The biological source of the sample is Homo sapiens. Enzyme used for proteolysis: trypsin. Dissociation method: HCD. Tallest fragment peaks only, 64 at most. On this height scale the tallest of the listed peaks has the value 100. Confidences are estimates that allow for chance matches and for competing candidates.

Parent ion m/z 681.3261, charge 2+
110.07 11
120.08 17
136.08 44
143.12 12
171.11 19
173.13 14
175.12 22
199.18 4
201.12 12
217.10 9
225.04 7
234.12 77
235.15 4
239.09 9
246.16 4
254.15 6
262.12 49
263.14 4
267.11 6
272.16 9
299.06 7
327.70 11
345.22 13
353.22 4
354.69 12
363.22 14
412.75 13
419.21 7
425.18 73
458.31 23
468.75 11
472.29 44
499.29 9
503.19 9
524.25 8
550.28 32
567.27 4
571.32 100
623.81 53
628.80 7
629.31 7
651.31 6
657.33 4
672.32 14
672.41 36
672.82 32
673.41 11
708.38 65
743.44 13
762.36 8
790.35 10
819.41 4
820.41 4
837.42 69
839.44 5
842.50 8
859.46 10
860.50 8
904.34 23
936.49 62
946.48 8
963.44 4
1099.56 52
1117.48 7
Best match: NFYVEHPEVAR as its M+1 isotope
Confidence in the match: strong, 90%
PTMs: none
Peak annotations:
mz,ion
110.07,imm(H)
120.08,imm(F)
136.08,imm(Y)
143.12,int. VA-CO
171.11,int. VA
175.12,y1
234.12,a2
246.16,y2
262.12,b2
267.11,int. EH
345.22,y3
354.69,y6^2+
419.21,y7^2+
425.18,b3
468.75,y8^2+
524.25,b4
550.28,y9^2+
571.32,y5
623.81,y10^2+
708.38,y6
762.36,a6
790.35,b6
819.41,y7-H2O
820.41,y7-H2O 13C
837.42,y7
936.49,y8
1099.56,y9